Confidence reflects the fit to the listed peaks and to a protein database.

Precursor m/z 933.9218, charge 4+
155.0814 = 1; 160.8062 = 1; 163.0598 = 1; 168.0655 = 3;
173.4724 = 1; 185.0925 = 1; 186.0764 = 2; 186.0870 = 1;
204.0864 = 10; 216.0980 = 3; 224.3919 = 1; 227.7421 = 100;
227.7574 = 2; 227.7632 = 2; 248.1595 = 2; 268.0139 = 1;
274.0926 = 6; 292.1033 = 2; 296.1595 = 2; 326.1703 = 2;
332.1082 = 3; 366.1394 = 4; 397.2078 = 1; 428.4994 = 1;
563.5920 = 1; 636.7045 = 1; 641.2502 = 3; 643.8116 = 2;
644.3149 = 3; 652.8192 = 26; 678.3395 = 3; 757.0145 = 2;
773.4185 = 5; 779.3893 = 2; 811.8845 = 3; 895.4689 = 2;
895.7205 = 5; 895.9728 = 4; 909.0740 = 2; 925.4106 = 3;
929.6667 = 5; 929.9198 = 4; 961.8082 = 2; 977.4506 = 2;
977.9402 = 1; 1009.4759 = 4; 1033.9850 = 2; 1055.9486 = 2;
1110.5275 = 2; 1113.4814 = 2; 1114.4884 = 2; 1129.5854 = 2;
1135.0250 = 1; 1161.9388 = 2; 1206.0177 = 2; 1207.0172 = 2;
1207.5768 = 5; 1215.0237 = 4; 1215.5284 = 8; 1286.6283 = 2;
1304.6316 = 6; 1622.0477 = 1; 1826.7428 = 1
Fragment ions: 248.16: y2 +TK; 296.16: y5^2 +QNT; 678.34: y6 +S; 779.39: y7 +T; 1009.48: y9 +TE; 1110.53: y10 +T; 1207.58: y11 +P; 1304.63: y12 +P; 652.82: y12^2; 1055.95: y19^2; 216.10: b2 +NT; 1113.48: b10; 811.88: b15^2; 977.45: b18^2 +SED; 1033.99: b19^2 +L; 1135.03: b21^2 +DS; 1215.02: b22^2 +C[Carbamidomethyl]; 1286.63: y12-H2O; 643.81: y12-H2O^2; 644.31: y12-NH3^2; 1206.02: b22-H2O^2; 929.67: prec-NH3^4; 326.17: int. DPI; 332.11: int. SED; 397.21: int. PIDA; 641.25: int. PGQDQD; 929.92: prec-NH3^4 M+1; 1114.49: b10 M+1; 1215.53: b22^2 M+1
Proposed peptide: NTEKPGQDQDPIDALSEDLDSC[Carbamidomethyl]PPTTETSQNTTK
Probability: 90%
Not ruled out: -
Molecular formula: C151H242N42O66S
Calculated mass: 3731.6592 Da
Mass error: -0.3 ppm
Share of listed intensity explained: 37%
Bonds covered: 14 of 33
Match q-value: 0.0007
Measured neutral mass: 3731.658 Da
Stretches of unproven order: N1-T2, E3-D10, P11-L15, S16-D18, D20-S21, T26-E27, Q30-T32, T33-K34

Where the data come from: Enzyme used for proteolysis: trypsin. Acquired with HCD fragmentation.